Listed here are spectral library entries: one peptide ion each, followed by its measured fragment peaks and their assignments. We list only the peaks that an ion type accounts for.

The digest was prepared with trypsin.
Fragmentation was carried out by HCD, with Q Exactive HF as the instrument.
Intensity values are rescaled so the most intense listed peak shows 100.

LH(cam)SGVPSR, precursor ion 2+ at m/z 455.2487
m/z: 110.072, y: 22, ion: imm(H)
m/z: 112.087, y: 6, ion: imm(R-17)
m/z: 129.103, y: 19, ion: internal GV-28
m/z: 157.097, y: 3, ion: internal GV
m/z: 158.093, y: 8, ion: y1-17
m/z: 175.119, y: 38, ion: y1
m/z: 185.093, y: 7, ion: internal PS
m/z: 245.124, y: 3, ion: y2-17
m/z: 280.177, y: 20, ion: a2
m/z: 282.120, y: 10, ion: internal H(cam)S
m/z: 308.172, y: 81, ion: b2
m/z: 342.177, y: 25, ion: y3-17
m/z: 359.206, y: 10, ion: y3
m/z: 389.702, y: 37, ion: y7-18^2
m/z: 395.204, y: 4, ion: b3
m/z: 398.707, y: 62, ion: y7^2
m/z: 438.212, y: 6, ion: internal H(cam)SGV
m/z: 446.244, y: 14, ion: prec-18^2
m/z: 515.295, y: 24, ion: y5
m/z: 551.295, y: 6, ion: b5
m/z: 584.314, y: 8, ion: y6-18
m/z: 602.327, y: 100, ion: y6
Assignment confidence: 0.90